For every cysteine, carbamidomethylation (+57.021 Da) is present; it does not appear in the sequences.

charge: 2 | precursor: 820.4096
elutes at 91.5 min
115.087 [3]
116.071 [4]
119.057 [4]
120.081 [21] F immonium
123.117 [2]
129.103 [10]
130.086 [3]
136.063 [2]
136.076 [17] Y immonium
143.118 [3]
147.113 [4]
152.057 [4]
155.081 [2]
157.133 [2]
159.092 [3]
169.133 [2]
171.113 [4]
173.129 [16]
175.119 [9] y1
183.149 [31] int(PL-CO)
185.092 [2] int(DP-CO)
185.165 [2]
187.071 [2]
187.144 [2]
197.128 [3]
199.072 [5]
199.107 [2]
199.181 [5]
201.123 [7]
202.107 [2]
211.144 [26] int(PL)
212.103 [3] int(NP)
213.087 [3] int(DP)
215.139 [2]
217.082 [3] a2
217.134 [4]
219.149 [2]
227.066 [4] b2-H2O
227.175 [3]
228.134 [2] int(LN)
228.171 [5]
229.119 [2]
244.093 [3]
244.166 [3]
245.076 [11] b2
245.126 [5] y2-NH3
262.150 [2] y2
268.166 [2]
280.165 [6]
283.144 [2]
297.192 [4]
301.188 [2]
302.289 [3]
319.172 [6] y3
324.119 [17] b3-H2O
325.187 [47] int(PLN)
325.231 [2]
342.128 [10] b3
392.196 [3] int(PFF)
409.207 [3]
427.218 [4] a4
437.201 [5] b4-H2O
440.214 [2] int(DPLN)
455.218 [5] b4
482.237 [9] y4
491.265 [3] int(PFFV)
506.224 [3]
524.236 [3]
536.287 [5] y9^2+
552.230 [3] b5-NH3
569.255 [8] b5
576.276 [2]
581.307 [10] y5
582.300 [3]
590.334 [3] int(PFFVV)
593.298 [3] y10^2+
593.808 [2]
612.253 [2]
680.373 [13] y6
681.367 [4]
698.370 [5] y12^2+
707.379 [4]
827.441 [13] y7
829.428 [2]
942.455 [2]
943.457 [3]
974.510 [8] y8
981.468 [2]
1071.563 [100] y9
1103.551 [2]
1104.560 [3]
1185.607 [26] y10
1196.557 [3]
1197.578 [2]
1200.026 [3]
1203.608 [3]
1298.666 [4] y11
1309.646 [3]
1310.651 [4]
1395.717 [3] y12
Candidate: EDPLNPFFVVYGSR, probability 99%
PTMs: none
Precursor error: +0.3 ppm
Share of listed intensity explained: 69%
Cleavages seen: 12 of 13
Source protein: 3'(2'),5'-bisphosphate nucleotidase 1 (Esi_0056_0037, D8LPX5)
Taxon: Ectocarpus siliculosus
Neutral mass: 1638.805 Da
Order not fixed by the main ion series: E1-D2

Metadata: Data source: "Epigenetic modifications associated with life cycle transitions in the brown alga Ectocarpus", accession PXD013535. Species sampled: Ectocarpus siliculosus. Sample conditions: strain: Ec32; material: histones from isolated nuclei; extract: acid-extracted histones, SDS-PAGE gel band, protease digest. The proteins underwent trypsin digestion. Setup: Q Exactive HF-X, HCD.